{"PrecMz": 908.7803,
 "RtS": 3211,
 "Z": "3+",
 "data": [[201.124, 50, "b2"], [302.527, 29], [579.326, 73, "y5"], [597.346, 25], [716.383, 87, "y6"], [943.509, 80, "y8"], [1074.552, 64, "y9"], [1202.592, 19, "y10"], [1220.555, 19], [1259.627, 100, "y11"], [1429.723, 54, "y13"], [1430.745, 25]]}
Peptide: SIEDGNDRSHAIGLGQMNLHGYLAR
Est. probability: 0.90
Modifications: none; Explained intensity: 84%; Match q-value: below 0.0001; Observed mass: 2723.319 Da

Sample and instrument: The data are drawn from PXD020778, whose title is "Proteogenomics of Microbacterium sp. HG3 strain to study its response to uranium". Sample origin: Microbacterium sp. Sample conditions: strain: HG3. Enzyme used for proteolysis: trypsin. Spectra were acquired on Q Exactive HF.